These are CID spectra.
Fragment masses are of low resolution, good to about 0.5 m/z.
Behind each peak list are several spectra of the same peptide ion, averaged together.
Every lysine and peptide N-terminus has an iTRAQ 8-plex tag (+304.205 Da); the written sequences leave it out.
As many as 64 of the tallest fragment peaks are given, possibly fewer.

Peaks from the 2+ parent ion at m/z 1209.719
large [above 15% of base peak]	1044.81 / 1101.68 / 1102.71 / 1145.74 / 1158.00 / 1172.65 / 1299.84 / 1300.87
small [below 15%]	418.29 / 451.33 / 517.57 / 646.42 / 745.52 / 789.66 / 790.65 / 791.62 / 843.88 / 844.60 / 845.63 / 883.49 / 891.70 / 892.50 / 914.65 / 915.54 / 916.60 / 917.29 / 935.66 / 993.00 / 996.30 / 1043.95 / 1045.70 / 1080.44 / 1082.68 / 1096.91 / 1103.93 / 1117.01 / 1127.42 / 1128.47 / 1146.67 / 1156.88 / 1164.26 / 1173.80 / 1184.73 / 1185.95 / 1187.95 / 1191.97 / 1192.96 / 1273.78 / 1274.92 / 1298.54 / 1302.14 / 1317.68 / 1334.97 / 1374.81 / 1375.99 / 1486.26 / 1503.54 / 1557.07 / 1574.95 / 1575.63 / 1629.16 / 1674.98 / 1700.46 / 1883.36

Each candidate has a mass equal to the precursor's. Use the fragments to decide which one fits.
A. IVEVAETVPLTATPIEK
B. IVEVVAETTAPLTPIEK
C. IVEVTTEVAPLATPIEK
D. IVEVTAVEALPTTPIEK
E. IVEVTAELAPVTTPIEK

The answer is B, IVEVVAETTAPLTPIEK.

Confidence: 0.99
Fragment ions: b1 418.29; y1 451.33; b3 646.42; b4 745.52; y4 790.65; y4 isotope 791.62; b5 844.60; b5 isotope 845.63; y5 891.70; b6 915.54; b6 isotope 916.60; b7 1044.81; b7 isotope 1045.70; y7 1101.68; y7 isotope 1102.71; b8 1145.74; b8 isotope 1146.67; y8 1172.65; y8 isotope 1173.80; y9 1273.78; y9 isotope 1274.92; b10-H2O 1299.84; b10-H2O isotope 1300.87; b10 1317.68; y10 1374.81; y10 isotope 1375.99; y12 1574.95